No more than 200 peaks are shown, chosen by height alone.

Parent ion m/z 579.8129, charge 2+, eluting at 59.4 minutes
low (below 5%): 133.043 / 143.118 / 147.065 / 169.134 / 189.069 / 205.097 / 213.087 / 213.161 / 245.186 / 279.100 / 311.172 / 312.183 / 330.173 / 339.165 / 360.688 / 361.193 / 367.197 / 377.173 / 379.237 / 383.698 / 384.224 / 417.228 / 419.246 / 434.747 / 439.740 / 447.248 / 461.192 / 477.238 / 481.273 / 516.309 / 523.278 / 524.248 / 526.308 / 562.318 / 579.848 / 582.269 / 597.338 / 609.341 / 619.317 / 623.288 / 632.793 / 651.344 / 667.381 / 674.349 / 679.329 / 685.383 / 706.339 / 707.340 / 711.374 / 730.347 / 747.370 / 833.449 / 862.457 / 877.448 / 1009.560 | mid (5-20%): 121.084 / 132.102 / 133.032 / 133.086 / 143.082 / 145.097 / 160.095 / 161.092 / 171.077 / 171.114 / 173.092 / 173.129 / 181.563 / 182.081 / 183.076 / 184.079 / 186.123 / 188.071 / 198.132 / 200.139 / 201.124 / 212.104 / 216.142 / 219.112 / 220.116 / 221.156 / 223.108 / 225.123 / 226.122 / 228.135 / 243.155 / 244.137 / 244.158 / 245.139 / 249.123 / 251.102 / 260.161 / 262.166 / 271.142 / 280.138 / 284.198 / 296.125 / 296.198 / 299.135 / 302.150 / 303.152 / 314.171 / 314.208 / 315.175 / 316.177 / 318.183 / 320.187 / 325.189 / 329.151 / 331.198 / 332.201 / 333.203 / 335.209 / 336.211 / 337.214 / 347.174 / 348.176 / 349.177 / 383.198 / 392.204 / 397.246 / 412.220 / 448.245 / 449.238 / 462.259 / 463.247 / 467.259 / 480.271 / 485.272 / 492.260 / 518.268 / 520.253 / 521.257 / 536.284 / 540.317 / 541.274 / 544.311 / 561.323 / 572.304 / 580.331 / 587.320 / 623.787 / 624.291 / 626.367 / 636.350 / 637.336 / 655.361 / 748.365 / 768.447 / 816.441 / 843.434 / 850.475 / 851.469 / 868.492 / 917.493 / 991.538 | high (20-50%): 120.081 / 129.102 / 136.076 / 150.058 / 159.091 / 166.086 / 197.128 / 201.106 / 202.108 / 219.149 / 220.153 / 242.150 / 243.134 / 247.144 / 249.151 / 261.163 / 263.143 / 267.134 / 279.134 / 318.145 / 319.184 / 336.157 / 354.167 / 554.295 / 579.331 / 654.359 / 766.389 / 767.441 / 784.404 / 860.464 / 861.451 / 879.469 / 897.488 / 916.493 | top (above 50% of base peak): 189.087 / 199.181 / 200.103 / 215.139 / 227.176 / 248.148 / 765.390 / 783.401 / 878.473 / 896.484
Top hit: ELGGKSPNIIM (prob. 99%)
Elemental formula: C50H87N13O16S
Calculated mass: 1157.6114 Da
Precursor mass error: -0.2 ppm
Intensity explained: 30%
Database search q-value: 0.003
From protein: Aldehyde dehydrogenase, mitochondrial (ALDH2, P05091)
Specificity: one end was not made by the enzyme
Order taken from the database: E1-L2, G3-K5, P7-N8
Annotated peaks:
150.058	y(1)
215.139	a(2)
216.142	a(2) isotope
225.123	b(2)-H2O
228.135	internal LGG
243.134	b(2)
263.143	y(2)
299.135	internal SPN
325.189	internal PNI
339.165	b(4)-H2O
383.198	b(8)-H2O++
383.698	b(8)-H2O++ isotope
392.204	b(8)++
412.220	internal SPNI
439.740	b(9)-H2O++
467.259	b(5)-H2O
485.272	b(5)
544.311	a(6)
554.295	b(6)-H2O
572.304	b(6)
587.320	y(5)
651.344	b(7)-H2O
674.349	y(6)
765.390	b(8)-H2O
766.389	b(8)-H2O isotope
783.401	b(8)
784.404	b(8) isotope
868.492	a(9)
878.473	b(9)-H2O
879.469	b(9)-H2O isotope
896.484	b(9)
897.488	b(9) isotope
916.493	y(9)
917.493	y(9) isotope
1009.560	b(10)

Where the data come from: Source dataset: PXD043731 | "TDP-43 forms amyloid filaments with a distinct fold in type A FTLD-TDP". Species sampled: Homo sapiens. Protein cleavage by chymotrypsin. Fragmentation: HCD; instrument: Orbitrap Eclipse.